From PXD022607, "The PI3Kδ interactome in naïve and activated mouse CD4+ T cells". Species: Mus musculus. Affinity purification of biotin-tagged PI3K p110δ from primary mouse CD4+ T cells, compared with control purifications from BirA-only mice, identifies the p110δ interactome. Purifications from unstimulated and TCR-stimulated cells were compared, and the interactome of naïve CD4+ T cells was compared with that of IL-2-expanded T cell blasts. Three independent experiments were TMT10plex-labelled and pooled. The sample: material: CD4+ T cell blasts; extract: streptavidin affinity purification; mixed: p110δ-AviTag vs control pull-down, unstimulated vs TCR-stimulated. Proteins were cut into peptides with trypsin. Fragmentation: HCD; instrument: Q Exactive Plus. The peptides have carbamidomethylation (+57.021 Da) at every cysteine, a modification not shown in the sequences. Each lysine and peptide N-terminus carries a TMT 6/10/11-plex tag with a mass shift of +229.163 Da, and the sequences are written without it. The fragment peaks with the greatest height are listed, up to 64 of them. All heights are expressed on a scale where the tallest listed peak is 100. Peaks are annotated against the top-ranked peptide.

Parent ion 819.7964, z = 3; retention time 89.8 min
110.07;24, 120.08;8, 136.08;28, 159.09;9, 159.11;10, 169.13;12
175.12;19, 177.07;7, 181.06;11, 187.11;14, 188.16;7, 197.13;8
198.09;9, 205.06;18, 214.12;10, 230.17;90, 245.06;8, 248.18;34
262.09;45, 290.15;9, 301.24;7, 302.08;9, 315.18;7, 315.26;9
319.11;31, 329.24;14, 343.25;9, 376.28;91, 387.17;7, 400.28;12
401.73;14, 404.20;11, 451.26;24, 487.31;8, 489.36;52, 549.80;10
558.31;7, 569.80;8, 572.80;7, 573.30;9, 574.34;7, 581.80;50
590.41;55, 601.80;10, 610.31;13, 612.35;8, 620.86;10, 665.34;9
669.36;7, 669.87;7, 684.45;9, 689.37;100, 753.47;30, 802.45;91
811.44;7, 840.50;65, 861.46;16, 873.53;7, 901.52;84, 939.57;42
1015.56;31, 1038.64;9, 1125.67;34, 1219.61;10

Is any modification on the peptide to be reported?
Yes; oxidation on M9.

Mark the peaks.
376.28 y1+ +K | 489.36 y2+ +L | 590.41 y3+ +T | 753.47 y4+ +Y | 840.50 y5+ +S | 939.57 y6+ +V | 1038.64 y7+ +V | 1125.67 y8+ +S | 329.24 b1+ +V | 400.28 b2+ +A | 487.31 b3+ +S | 574.34 b4+ +S | 689.37 b5+ +D | 802.45 b6+ +L | 901.52 b7+ +V | 1015.56 b8+ +N | 1219.61 b10+ +M[Oxidation]G | 301.24 a1+ | 873.53 a7+ | 159.11 internal SV-CO | 177.07 internal M[Oxidation]G-CO | 187.11 internal SV | 205.06 internal M[Oxidation]G | 214.12 internal VN | 262.09 internal NM[Oxidation] | 319.11 internal NM[Oxidation]G | 136.08 immonium Y | 230.17 cleaved tag

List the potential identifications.
VASSDLVNM[Oxidation]GISVVSYTLK
Certainty: strong, 90%

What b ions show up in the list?
b1, b2, b3, b4, b5, b6, b7, b8 and b10.

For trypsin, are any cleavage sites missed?
Missed cleavages: none.

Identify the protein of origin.
Flotillin-1 (Flot1, O08917), residues 134 to 152; it is shared, with other genes numbering 1.

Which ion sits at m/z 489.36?
m/z 489.36 is identified as y2+, representing the last 2 residues (LK), charge 1+.